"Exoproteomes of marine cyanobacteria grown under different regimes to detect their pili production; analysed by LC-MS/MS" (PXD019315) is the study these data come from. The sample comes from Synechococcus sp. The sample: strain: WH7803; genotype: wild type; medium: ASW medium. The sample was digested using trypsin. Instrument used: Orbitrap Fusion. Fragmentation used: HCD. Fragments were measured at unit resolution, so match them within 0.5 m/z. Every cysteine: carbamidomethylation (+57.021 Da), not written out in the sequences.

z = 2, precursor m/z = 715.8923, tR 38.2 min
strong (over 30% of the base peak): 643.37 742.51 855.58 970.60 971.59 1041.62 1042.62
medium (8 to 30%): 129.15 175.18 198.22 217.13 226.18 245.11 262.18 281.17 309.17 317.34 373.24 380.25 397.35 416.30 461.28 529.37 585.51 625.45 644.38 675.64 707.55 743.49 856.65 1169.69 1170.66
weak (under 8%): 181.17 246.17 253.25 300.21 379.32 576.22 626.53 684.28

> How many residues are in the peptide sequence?
13 residues long.

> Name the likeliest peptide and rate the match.
M[Oxidation]NKADLVNLVAAR (confidence 0.99)

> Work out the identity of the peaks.
ion	m/z
y(1)	175.18
y(2)	246.17
y(3)	317.34
y(4)	416.30
y(5)	529.37
y(6)	643.37
y(7)	742.51
y(8)	855.58
y(9)	970.60
y(10)	1041.62
y(11)	1169.69
y(11)++	585.51
b(2)	262.18
b(4)	461.28
b(5)	576.22
y(3)-NH3	300.21
y(6)-H2O	625.45
b(2)-NH3	245.11
b(3)-NH3	373.24
y(6) 13C	644.38
y(7) 13C	743.49
y(8) 13C	856.65
y(9) 13C	971.59
y(10) 13C	1042.62
y(11) 13C	1170.66